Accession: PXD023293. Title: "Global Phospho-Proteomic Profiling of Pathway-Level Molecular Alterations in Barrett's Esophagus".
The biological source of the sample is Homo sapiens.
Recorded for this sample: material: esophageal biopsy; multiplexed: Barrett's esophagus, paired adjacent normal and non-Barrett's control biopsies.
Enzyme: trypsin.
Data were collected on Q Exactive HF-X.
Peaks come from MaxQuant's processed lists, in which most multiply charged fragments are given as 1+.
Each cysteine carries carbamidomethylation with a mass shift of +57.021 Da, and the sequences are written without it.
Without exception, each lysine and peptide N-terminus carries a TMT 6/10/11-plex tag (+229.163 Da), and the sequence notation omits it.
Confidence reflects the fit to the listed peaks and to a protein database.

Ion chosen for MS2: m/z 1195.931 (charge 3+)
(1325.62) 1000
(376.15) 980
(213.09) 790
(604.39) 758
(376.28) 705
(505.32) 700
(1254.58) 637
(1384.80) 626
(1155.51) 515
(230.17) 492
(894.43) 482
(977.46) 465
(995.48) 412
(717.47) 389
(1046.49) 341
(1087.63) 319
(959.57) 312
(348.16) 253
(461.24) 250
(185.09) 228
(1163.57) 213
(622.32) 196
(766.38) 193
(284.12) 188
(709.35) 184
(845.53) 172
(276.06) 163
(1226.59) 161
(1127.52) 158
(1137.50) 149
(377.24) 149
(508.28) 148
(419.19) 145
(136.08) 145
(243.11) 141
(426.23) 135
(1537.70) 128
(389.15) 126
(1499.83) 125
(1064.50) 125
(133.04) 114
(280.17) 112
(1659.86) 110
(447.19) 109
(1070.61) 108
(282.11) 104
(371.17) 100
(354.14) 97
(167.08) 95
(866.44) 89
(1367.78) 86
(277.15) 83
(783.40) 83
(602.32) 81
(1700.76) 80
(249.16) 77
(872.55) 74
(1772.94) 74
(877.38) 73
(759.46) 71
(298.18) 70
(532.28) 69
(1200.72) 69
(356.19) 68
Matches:
- FMNSGQTCVAPDYILCDPSIQNQIVEK (almost certain, 99%)
PTMs: only the fixed ones
Calculated mass: 3584.7719 Da
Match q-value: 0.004
Source protein: Aldehyde dehydrogenase, dimeric NADP-preferring (ALDH3A1, P30838)
Species: Homo sapiens
Measured neutral mass: 3584.771 Da
Order taken from the database: P11-D12, P18-S19
Identified fragments:
b(10)	1325.62
internal PDY	376.15
internal PD	213.09
y(3)	604.39
y(1)	376.28
y(2)	505.32
b(9)	1254.58
y(10)	1384.80
b(8)	1155.51
whole tag	230.17
b(6)	894.43
b(7)-H2O	977.46
b(7)	995.48
y(4)	717.47
y(7)	1087.63
y(6)	959.57
internal PS	185.09
b(3)	622.32
b(5)	766.38
internal APD	284.12
b(4)	709.35
y(5)	845.53
internal CD	276.06
a(9)	1226.59
a(8)	1127.52
b(8)-H2O	1137.50
b(1)	377.24
b(2)	508.28
immonium Y	136.08
internal QN	243.11
internal PSIQ	426.23
b(12)	1537.70
internal LCD	389.15
y(11)	1499.83
immonium C(cam)	133.04
internal PSI-H2O	280.17
y(12)	1659.86
internal APDY	447.19
y(7)-NH3	1070.61
internal QNQ	371.17
internal PS-H2O	167.08
a(6)	866.44
y(10)-NH3	1367.78
internal YI	277.15
internal PDYIL	602.32
b(13)	1700.76
internal YI-CO	249.16
y(13)	1772.94
internal PSI	298.18
y(8)	1200.72
internal IQN	356.19